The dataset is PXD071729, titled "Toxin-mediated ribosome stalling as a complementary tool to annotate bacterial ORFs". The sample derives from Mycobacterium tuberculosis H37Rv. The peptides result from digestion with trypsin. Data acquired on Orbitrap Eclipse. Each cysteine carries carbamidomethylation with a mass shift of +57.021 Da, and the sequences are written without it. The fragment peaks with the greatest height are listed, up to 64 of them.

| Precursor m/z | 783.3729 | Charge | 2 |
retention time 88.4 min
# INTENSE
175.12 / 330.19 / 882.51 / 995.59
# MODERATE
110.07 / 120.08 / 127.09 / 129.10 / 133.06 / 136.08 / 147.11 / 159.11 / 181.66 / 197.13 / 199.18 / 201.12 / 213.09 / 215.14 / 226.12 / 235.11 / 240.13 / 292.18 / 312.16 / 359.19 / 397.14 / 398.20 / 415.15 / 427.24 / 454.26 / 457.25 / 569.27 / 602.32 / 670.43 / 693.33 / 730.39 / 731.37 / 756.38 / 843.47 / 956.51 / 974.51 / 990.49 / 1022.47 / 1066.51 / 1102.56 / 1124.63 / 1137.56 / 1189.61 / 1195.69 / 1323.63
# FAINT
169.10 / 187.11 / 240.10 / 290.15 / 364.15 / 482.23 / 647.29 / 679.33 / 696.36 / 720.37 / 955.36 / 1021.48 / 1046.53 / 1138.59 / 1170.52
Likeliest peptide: DFNSGAMIQNVVDR, very strong
Modified residues: none; Chemical formula: C65H104N20O23S; Precursor mass error: +0.5 ppm; Explained intensity: 21%; Backbone bonds with an ion: 8 of 13; From protein: Proteasome-associated ATPase (mpa, P9WQN5); Residues: 512-525; Organism: Mycobacterium tuberculosis; Observed mass: 1564.731 Da; Order not fixed by the main ion series: D1-N3, G5-A6, N10-V12
Assigned peaks: 175.12 = y1+, 290.15 = y2+, 602.32 = y5+, 730.39 = y6+, 843.47 = y7+, 974.51 = y8+, 1102.56 = y10+, 1189.61 = y11+, 956.51 = y8-H2O+, 235.11 = a2+, 120.08 = F immonium
Probable co-eluting peptide: VSANAELPDTLPAIR, charge 2, m/z 783.93; its peaks: 187.11 = b2+, 670.43 = y6+, 882.51 = y8+, 995.59 = y9+, 1124.63 = y10+